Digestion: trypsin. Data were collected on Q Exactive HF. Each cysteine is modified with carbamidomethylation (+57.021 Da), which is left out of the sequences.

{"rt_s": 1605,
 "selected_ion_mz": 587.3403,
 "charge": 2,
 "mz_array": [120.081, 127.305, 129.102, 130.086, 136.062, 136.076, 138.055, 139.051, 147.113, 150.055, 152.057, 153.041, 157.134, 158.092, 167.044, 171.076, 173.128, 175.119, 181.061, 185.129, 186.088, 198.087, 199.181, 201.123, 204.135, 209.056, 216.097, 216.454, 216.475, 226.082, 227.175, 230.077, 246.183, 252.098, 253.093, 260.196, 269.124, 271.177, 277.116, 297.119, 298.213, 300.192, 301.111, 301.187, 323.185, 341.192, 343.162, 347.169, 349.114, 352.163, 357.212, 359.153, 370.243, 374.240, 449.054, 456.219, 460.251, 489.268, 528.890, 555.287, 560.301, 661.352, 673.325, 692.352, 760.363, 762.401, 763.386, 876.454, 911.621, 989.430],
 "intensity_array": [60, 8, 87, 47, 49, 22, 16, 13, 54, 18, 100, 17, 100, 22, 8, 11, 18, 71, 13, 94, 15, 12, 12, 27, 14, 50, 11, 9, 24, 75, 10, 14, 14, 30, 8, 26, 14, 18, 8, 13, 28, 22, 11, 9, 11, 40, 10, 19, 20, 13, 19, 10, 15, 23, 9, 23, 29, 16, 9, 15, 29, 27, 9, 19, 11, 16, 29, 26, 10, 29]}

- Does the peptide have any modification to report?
  No, none.

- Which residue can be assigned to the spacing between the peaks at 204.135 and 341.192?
  Observed difference: 137.057. Matching residue: histidine (H). Residue mass: 137.059.

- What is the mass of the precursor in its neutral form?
  Subtract 1.00728 from the m/z and multiply the result by 2: 1172.666 Da.

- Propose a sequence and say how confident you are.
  {"IAIIAHVDHGK": "99%"}

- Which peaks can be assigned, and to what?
  157.134 a2, 185.129 b2, 129.102 y1-H2O, 147.113 y1, 130.086 y1-NH3, 341.192 y3, 763.386 y7, 298.213 b3, 456.219 y4, 692.352 y6, 555.287 y5, 204.135 y2, 352.163 int. HVD, 323.185 y3-H2O

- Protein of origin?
  Large ribosomal subunit assembly factor BipA (typA, B4EZC1, Proteus mirabilis), residues 8 to 18.